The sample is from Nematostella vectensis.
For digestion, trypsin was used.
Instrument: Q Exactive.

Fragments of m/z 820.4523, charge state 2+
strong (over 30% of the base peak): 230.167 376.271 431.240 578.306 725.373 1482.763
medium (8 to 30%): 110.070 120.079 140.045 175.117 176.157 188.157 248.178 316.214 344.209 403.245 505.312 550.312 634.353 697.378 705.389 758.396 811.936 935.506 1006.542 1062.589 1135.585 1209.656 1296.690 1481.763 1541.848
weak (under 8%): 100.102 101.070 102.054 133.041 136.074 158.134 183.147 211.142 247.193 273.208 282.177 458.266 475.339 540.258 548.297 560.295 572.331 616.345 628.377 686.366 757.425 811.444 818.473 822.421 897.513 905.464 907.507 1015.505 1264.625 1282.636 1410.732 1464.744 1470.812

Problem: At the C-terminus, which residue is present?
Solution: K (lysine).

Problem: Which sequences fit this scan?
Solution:
* (+229.16)-NSFFPLAEEK(+229.16) [secure]

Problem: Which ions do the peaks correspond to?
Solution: 102.054 = imm. E; 120.079 = imm. F; 183.147 = internal PL-CO; 211.142 = internal PL; 230.167 = whole tag; 282.177 = internal PLA; 316.214 = a1; 344.209 = b1; 376.271 = y1; 403.245 = a2; 431.240 = b2; 458.266 = y6++; 505.312 = y2; 540.258 = internal PLAEE; 550.312 = a3; 560.295 = b3-H2O; 578.306 = b3; 616.345 = y3-H2O; 634.353 = y3; 697.378 = a4; 705.389 = y4; 725.373 = b4; 811.444 = precursor-H2O++; 811.936 = precursor-NH3++; 818.473 = y5; 822.421 = b5; 897.513 = y6-H2O; 907.507 = a6; 935.506 = b6; 1006.542 = b7; 1062.589 = y7; 1135.585 = b8; 1209.656 = y8; 1264.625 = b9; 1296.690 = y9

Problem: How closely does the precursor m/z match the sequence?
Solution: Using the theoretical m/z of 820.4584, one obtains an error of -7.5 ppm.

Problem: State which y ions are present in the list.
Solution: y1, y2, y3, y4, y5, y6, y7, y8 and y9.

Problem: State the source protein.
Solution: Uncharacterized protein (NEMVEDRAFT_v1g208073, A7S7Q0), residues 127 to 136.

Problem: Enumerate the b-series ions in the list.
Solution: b1, b2, b3, b4, b5, b6, b7, b8 and b9.